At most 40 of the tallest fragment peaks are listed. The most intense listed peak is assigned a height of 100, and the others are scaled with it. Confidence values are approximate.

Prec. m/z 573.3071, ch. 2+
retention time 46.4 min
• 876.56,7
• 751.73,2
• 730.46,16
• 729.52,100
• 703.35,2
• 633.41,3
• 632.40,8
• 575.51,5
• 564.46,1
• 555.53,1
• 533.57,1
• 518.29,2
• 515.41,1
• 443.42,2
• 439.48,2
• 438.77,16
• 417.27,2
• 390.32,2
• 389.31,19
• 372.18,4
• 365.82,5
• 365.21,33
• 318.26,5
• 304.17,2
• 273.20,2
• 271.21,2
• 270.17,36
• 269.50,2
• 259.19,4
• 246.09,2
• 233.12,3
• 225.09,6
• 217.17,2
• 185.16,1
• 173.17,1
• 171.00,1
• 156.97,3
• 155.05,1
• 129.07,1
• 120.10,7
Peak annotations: 575.51 y6 | 632.40 y7 | 729.52 y8 | 365.21 y8^2+ | 876.56 y9 | 438.77 y9^2+ | 270.17 b3 | 417.27 b4 | 389.31 a4 | 120.10 imm(F) | 633.41 y7 isotope | 730.46 y8 isotope
Candidate peptides: {"VGLFPGGGGTQR": "near certain"}
Calculated monoisotopic mass: 1144.5989 Da
Intensity explained: 80%
Bond coverage: 4 of 11
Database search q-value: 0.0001
Residues whose order the peaks leave open: V1-L3, G7-R12

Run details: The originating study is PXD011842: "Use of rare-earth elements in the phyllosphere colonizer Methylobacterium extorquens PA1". The analysed material came from Methylorubrum extorquens PA1. Sample details: strain: PA1; material: bacterial cells. Enzymatic digestion was performed using trypsin. Spectra from Orbitrap Fusion, fragmentation method HCD. Fragment m/z values are accurate only to about 0.5.